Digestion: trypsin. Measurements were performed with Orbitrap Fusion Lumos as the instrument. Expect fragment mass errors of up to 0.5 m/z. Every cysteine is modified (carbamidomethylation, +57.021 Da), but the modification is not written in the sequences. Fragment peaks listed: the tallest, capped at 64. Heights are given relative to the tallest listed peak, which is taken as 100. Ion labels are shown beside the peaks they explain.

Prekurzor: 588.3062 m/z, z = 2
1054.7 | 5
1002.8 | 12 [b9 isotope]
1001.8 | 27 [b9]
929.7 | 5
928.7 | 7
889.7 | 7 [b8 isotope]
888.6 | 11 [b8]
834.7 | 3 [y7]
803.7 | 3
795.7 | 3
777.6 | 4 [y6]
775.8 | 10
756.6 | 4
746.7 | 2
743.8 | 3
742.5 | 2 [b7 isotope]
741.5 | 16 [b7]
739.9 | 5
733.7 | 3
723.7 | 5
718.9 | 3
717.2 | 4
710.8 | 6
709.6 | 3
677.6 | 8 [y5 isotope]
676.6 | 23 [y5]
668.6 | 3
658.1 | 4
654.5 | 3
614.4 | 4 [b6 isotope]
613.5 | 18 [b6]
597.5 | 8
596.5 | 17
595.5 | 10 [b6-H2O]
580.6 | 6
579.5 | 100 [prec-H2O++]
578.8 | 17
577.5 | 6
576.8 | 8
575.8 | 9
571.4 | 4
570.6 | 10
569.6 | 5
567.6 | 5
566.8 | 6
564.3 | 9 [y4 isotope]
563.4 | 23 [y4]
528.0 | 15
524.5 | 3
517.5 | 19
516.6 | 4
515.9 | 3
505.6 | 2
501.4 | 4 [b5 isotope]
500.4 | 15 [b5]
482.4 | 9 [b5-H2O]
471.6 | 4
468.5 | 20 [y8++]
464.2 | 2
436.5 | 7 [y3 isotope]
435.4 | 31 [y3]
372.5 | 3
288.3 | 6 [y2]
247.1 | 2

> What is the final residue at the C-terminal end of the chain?
Arginine, i.e. R.

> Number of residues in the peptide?
A total of 10 residues.

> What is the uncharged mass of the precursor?
1174.598 Da. Working: subtract the proton mass 1.00728 from the m/z, then multiply by 2.

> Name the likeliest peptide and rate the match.
[Gln->pyro-Glu]-QETGTLQFIR
Match probability: 99%

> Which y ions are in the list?
y2, y3, y4, y5, y6, y7 and y8.

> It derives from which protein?
Glycoside hydrolase family 19 catalytic domain-containing protein (SELMODRAFT_36339, D8SS96), residues 39 to 48; number of other genes with the same peptide: 1.

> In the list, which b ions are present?
b5, b6, b7, b8 and b9.